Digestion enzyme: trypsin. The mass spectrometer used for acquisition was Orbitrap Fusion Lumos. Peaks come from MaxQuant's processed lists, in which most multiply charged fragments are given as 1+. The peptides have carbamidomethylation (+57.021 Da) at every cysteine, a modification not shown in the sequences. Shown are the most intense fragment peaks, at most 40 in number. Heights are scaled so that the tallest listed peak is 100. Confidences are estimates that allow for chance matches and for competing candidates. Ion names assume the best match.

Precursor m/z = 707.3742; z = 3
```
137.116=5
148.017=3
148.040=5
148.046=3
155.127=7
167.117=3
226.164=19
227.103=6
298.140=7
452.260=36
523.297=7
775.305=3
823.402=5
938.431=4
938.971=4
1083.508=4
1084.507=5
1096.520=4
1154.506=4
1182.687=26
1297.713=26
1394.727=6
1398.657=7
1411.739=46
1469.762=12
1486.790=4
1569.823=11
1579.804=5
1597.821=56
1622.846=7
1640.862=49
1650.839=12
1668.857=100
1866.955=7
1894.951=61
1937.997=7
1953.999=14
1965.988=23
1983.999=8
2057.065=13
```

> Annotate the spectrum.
{"b15": 1668.857, "b17": 1894.951, "b14": 1597.821, "a15": 1640.862, "y4": 452.260, "b11": 1297.713, "b10": 1182.687, "b18": 1965.988, "y2": 226.164, "y18": 1953.999, "b15-H2O": 1650.839, "b13": 1469.762, "a14": 1569.823, "a18": 1937.997, "y5": 523.297, "a17": 1866.955, "y1": 155.127, "internal APE": 298.140, "b12-H2O": 1394.727, "internal PE": 227.103, "b14-H2O": 1579.804, "y1-H2O": 137.116, "y8": 823.402, "y9": 938.431, "y11": 1154.506, "b17-H2O++": 938.971}

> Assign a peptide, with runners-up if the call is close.
1) R(+10)PLR(+10)PQVVTDDDGQAPEAK(+8) (confident, 99%)

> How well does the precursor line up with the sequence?
m/z (calc) = 707.3745; error = -0.4 ppm.